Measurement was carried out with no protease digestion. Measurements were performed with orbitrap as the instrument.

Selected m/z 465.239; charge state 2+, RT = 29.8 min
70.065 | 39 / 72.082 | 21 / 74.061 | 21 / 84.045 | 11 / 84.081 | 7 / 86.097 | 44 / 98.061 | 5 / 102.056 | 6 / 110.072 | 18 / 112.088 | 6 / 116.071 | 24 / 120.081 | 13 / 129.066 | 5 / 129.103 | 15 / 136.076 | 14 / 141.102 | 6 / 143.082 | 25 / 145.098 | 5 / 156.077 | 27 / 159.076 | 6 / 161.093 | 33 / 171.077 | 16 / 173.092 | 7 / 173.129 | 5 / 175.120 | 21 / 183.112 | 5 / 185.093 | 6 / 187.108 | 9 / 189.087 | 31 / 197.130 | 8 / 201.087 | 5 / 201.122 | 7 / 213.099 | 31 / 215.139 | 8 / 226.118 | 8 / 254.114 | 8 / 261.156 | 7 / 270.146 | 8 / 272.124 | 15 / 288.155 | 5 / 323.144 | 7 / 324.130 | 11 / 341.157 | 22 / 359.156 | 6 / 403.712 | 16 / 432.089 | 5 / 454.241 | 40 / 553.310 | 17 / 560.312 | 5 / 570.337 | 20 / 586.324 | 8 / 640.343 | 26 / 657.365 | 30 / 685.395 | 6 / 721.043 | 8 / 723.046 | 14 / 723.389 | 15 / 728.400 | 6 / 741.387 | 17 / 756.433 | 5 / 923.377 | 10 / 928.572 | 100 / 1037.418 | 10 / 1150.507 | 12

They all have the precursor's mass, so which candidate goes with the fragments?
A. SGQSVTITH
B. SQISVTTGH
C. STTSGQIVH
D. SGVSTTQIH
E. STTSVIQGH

E = STTSVIQGH. Matched fragment ions of the b and y series: 2 for A, 2 for B, 5 for C, 1 for D and 8 for E.

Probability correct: 0.99
Peak assignments: y1 at 156.077, y2 at 213.099, y3 at 341.157, y4 at 454.241, y5 at 553.310, y6 at 640.343, y7 at 741.387, b2 at 189.087, y3-H2O at 323.144, y3-NH3 at 324.130, b2-H2O at 171.077, b3-H2O at 272.124, b4-H2O at 359.156, a2 at 161.093, internal TSV-H2O at 270.146, internal TSV at 288.155, imm. V at 72.082, imm. T at 74.061, imm. Q-NH3 at 84.045, imm. L/I at 86.097, imm. H at 110.072